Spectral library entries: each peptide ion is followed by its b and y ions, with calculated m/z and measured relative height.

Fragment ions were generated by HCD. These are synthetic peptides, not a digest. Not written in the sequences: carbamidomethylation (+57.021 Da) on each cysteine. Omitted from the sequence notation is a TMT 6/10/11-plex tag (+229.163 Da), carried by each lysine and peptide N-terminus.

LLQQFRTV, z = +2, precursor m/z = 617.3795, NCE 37
  118.09 / 10 (y1)
  219.13 / 33 (y2)
  343.25 / 100 (b1)
  375.24 / 8 (y3)
  456.34 / 83 (b2)
  508.32 / 68 (b6++)
  522.30 / 18 (y4)
  558.84 / 19 (b7++)
  584.40 / 92 (b3)
  650.36 / 19 (y5)
  712.46 / 89 (b4)
  778.42 / 37 (y6)
  859.52 / 26 (b5)
  891.50 / 65 (y7)

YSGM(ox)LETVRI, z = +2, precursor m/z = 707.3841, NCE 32
  288.20 / 20 (y2)
  387.27 / 33 (y3)
  393.23 / 100 (b1)
  480.27 / 43 (b2)
  488.32 / 93 (y4)
  537.29 / 13 (b3)
  617.36 / 10 (y5)
  641.84 / 80 (b9++)
  684.32 / 47 (b4)
  730.45 / 23 (y6)
  797.41 / 23 (b5)
  926.45 / 57 (b6)
  934.50 / 10 (y8)
  1021.53 / 30 (y9)
  1027.50 / 20 (b7)
  1126.57 / 10 (b8)

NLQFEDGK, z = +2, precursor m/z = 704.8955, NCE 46
  344.21 / 100 (b1)
  376.28 / 11 (y1)
  433.30 / 41 (y2)
  457.30 / 29 (b2)
  548.32 / 10 (y3)
  585.36 / 25 (b3)
  677.37 / 6 (y4)
  732.42 / 5 (b4)
  824.44 / 6 (y5)
  976.49 / 3 (b6)

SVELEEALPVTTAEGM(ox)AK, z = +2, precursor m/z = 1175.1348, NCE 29
  317.20 / 6 (b1)
  376.28 / 23 (y1)
  416.27 / 6 (b2)
  447.31 / 6 (y2)
  545.31 / 18 (b3)
  651.37 / 10 (y4)
  658.40 / 13 (b4)
  780.41 / 3 (y5)
  787.44 / 27 (b5)
  851.45 / 5 (y6)
  916.48 / 29 (b6)
  952.50 / 5 (y7)
  987.52 / 68 (b7)
  1053.54 / 10 (y8)
  1100.60 / 100 (b8)
  1152.61 / 3 (y9)
  1197.66 / 3 (b9)
  1249.67 / 69 (y10)
  1296.72 / 8 (b10)
  1362.75 / 10 (y11)
  1433.79 / 8 (y12)
  1498.82 / 5 (b12)
  1562.83 / 6 (y13)
  1569.86 / 3 (b13)
  1691.87 / 5 (y14)
  1698.90 / 3 (b14)
  1804.96 / 2 (y15)

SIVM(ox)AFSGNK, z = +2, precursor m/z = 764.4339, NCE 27
  317.20 / 60 (b1)
  376.28 / 48 (y1)
  430.29 / 88 (b2)
  490.32 / 19 (y2)
  529.35 / 100 (b3)
  547.34 / 44 (y3)
  634.37 / 67 (y4)
  676.39 / 33 (b4)
  747.43 / 27 (b5)
  781.44 / 66 (y5)
  852.48 / 45 (y6)
  894.50 / 29 (b6)
  981.53 / 12 (b7)
  999.51 / 35 (y7)
  1098.58 / 26 (y8)
  1211.67 / 12 (y9)

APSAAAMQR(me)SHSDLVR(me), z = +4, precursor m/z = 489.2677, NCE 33
  189.13 / 13 (y1)
  288.20 / 4 (y2)
  301.21 / 32 (b1)
  370.71 / 2 (y6++)
  398.26 / 1 (b2)
  401.29 / 21 (y3)
  414.22 / 3 (y7++)
  419.56 / 8 (y10+++)
  443.23 / 22 (y11+++)
  451.24 / 4 (b11+++)
  466.91 / 25 (y12+++)
  480.25 / 6 (b12+++)
  485.29 / 55 (b3)
  490.59 / 4 (y13+++)
  499.28 / 9 (y8++)
  516.31 / 12 (y4)
  518.59 / 6 (b13+++)
  551.95 / 3 (y15+++)
  556.33 / 97 (b4)
  563.31 / 44 (y9++)
  564.31 / 13 (b9++)
  603.35 / 24 (y5)
  607.83 / 9 (b10++)
  627.37 / 44 (b5)
  628.83 / 82 (y10++)
  664.35 / 100 (y11++)
  676.36 / 6 (b11++)
  698.40 / 16 (b6)
  699.87 / 54 (y12++)
  735.39 / 10 (y13++)
  740.40 / 2 (y6)
  778.90 / 4 (y14++)
  827.44 / 3 (y7)

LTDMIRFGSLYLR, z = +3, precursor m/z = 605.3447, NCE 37
  175.12 / 52 (y1)
  288.20 / 3 (y2)
  343.25 / 9 (b1)
  444.30 / 4 (b2)
  451.27 / 6 (y3)
  480.28 / 16 (b6++)
  506.29 / 3 (y8++)
  559.33 / 82 (b3)
  562.83 / 3 (y9++)
  564.35 / 4 (y4)
  582.33 / 2 (b8++)
  625.84 / 12 (b9++)
  628.35 / 100 (y10++)
  651.38 / 7 (y5)
  682.38 / 32 (b10++)
  685.87 / 3 (y11++)
  690.37 / 30 (b4)
  708.40 / 21 (y6)
  736.39 / 9 (y12++)
  763.92 / 36 (b11++)
  803.45 / 6 (b5)
  820.46 / 17 (b12++)
  855.47 / 24 (y7)

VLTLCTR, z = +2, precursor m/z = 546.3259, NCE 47
  175.12 / 97 (y1)
  276.17 / 29 (y2)
  329.24 / 94 (b1)
  436.20 / 12 (y3)
  442.32 / 78 (b2)
  543.37 / 100 (b3)
  549.28 / 11 (y4)
  650.33 / 14 (y5)
  656.45 / 19 (b4)
  763.41 / 23 (y6)
  816.49 / 2 (b5)

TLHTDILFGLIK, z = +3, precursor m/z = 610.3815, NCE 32
  291.18 / 4 (b3++)
  341.71 / 4 (b4++)
  376.28 / 29 (y1)
  399.22 / 100 (b5++)
  444.30 / 4 (b2)
  455.76 / 68 (b6++)
  489.36 / 31 (y2)
  512.31 / 27 (b7++)
  581.36 / 5 (b3)
  585.84 / 4 (b8++)
  602.44 / 11 (y3)
  614.35 / 15 (b9++)
  659.47 / 45 (y4)
  670.89 / 1 (b10++)
  682.41 / 1 (b4)
  797.44 / 8 (b5)
  806.53 / 35 (y5)
  910.52 / 6 (b6)
  919.62 / 9 (y6)
  1023.60 / 4 (b7)
  1032.70 / 1 (y7)

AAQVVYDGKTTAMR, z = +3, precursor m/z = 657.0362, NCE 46
  175.12 / 63 (y1)
  301.21 / 47 (b1)
  306.16 / 5 (y2)
  372.24 / 45 (b2)
  377.20 / 7 (y3)
  478.24 / 8 (y4)
  497.29 / 25 (y7++)
  500.30 / 100 (b3)
  579.29 / 5 (y5)
  599.37 / 49 (b4)
  636.33 / 3 (y9++)
  685.87 / 2 (y10++)
  695.91 / 1 (b9++)
  698.44 / 15 (b5)
  861.50 / 2 (b6)
  976.53 / 9 (b7)
  993.57 / 11 (y7)
  1033.55 / 2 (b8)
  1108.60 / 3 (y8)
  1271.66 / 4 (y9)
  1370.73 / 2 (y10)

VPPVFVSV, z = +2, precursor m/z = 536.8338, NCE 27
  118.09 / 3 (y1)
  205.12 / 41 (y2)
  304.19 / 6 (y3)
  329.24 / 8 (b1)
  426.29 / 1 (b2)
  451.26 / 1 (y4)
  622.41 / 62 (b4)
  769.48 / 100 (b5)
  868.55 / 28 (b6)
  955.58 / 1 (b7)